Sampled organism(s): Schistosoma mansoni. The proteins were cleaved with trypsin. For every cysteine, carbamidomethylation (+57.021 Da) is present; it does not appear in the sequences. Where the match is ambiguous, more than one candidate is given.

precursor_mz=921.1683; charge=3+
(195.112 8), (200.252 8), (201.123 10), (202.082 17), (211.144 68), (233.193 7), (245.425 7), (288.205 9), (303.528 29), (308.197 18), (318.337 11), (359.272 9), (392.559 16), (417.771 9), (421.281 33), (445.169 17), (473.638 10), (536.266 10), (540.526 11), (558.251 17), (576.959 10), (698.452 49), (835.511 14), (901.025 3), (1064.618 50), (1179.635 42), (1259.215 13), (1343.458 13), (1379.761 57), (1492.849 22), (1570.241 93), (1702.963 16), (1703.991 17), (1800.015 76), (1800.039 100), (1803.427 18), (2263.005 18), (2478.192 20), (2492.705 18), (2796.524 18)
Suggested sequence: SNENLGFSIPPILSIDQTHPILSLR
ID confidence: 0.99
Modifications: none | Formula: C124H201N33O38 | Precursor mass error: +0.7 ppm | Explained intensity: 55% | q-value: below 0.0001 | Order not fixed by the main ion series: S1-N2, E3-N4, G6-I9, P11-I12, S14-I15, Q17-T18, P20-S23, L24-R25
Fragment matches:
- internal PP, 195.112
- internal SI, 201.123
- b2, 202.082
- internal IP, 211.144
- y2, 288.205
- internal IPP, 308.197
- internal IPPI, 421.281
- b4, 445.169
- b5, 558.251
- y6, 698.452
- y7, 835.511
- y9, 1064.618
- y10, 1179.635
- y12, 1379.761
- y13, 1492.849
- y15, 1702.963
- y16, 1800.039